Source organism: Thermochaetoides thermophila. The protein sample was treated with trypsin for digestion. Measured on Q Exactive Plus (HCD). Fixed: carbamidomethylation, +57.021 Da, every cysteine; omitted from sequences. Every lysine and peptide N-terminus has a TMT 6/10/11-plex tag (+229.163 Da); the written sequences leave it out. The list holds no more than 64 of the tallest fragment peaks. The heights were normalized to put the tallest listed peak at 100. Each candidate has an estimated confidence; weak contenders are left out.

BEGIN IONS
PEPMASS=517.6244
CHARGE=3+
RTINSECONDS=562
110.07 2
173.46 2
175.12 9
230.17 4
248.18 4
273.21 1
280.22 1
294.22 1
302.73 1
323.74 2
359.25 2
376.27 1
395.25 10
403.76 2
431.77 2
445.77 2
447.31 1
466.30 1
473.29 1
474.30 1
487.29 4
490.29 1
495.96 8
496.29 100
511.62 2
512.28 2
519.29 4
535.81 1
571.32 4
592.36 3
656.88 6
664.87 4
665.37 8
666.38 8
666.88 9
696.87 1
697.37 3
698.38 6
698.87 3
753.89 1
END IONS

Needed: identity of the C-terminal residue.
Arginine [R].

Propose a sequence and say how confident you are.
KSDTM(ox)PLER - almost certain, 98%

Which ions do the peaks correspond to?
y1 = 175.12; b1++ = 294.22; b3++ = 395.25; b4++ = 445.77; b5++ = 519.29; y4-H2O = 496.29; y6-CH4SO = 698.38; prec-H2O+++ = 511.62; tag ion = 230.17

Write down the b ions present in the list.
b1, b3, b4 and b5.